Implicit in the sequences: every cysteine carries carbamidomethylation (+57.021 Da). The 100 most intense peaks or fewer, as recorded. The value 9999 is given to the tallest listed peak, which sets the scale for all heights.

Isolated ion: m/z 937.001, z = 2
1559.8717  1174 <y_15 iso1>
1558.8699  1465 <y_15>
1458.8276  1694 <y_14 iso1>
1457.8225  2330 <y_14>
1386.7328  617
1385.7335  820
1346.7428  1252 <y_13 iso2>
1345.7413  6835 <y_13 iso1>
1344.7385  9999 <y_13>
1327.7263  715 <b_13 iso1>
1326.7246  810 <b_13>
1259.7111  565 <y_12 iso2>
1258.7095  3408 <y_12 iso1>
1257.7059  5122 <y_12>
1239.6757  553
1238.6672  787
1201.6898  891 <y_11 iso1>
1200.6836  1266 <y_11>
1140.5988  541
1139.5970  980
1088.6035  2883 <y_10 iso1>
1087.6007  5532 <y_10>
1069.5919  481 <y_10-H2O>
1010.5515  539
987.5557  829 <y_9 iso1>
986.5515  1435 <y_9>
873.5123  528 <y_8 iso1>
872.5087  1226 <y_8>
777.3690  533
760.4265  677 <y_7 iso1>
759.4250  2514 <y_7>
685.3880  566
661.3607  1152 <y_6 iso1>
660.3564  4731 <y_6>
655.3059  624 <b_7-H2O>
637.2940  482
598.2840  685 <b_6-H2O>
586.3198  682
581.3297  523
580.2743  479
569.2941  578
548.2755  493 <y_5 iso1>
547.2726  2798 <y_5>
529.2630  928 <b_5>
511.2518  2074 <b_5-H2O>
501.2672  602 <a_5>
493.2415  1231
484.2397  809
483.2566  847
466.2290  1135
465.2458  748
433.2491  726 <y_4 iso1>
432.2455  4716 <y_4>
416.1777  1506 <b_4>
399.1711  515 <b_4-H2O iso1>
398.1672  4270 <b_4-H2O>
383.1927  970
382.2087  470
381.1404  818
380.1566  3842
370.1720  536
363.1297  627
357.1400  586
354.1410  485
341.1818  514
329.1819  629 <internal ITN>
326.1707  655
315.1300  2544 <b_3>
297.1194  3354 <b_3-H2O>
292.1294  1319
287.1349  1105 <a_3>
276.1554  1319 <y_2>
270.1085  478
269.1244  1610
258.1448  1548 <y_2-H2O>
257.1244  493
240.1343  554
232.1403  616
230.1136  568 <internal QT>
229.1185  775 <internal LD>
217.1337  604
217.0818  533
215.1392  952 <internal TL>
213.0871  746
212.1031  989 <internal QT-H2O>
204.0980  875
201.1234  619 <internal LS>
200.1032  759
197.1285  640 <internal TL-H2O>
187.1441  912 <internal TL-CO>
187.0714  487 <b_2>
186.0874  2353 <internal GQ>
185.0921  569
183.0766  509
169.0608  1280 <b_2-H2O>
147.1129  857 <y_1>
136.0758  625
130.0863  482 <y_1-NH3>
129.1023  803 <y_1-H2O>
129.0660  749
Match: EGQTLSGITNLVLDGVEK
ID confidence: very high, 99%
Modified residues: none
Backbone bonds with an ion: 15 of 17
Protein's organism: Thermoclostridium stercorarium
Residues the ladder does not order: E1-G2, G15-V16

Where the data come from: Sample details: organism: SEM1b microbial consortium (Ruminiclostridium thermocellum, Coprothermobacter proteolyticus, Methanothermobacter thermautotrophicus and others); material: cells from culture; medium: spruce cellulose medium; time: 38 h. The protein sample was treated with trypsin for digestion. Setup: Q Exactive, HCD.